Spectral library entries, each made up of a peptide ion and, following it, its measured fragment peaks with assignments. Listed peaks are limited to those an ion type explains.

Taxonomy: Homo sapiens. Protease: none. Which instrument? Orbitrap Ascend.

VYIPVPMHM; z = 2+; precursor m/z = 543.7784
136.076[956] Imm-Y
150.059[170] y1
235.144[893] a2
263.140[598] b2
287.117[203] y2
515.212[999] y4
535.266[186] precursor-NH3++
711.335[562] y6
P(correct): 0.99

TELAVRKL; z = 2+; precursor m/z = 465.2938
132.102[249] y1
203.103[480] a2
231.098[370] b2
260.198[39] y2
316.186[53] a3
344.184[51] b3
405.764[34] y7-H2O++
455.308[29] internal AVRK
515.366[146] y4
586.405[475] y5
699.489[999] y6
828.532[82] y7
P(correct): 0.99

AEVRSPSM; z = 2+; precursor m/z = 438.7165
150.059[168] y1
157.097[55] internal SP-CO
167.083[35] internal SP-H2O
173.092[432] a2
185.093[54] internal SP
201.087[329] b2
237.090[37] y2
334.143[48] y3
456.259[39] b4
515.293[44] a5
543.290[127] b5
577.276[281] y5
658.332[89] y6-H2O
676.343[999] y6
699.380[132] a7
709.365[131] b7-H2O
727.373[312] b7
805.390[97] y7
P(correct): 0.99

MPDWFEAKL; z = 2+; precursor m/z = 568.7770
120.081[453] Imm-F
132.102[66] y1
159.092[51] Imm-W
201.106[34] a2
229.101[43] b2
260.197[46] y2
331.234[46] y3
344.128[32] b3
399.166[72] internal PDW
460.277[45] y4
494.250[25] y8-H2O++
530.213[27] b4
534.236[27] internal WFEA
546.232[26] internal PDWF
559.771[23] precursor-H2O++
607.346[57] y5
675.279[105] internal PDWFE
746.315[129] internal PDWFEA
793.428[144] y6
806.319[42] b6
877.355[40] b7
908.455[204] y7
1005.505[999] y8
P(correct): 0.99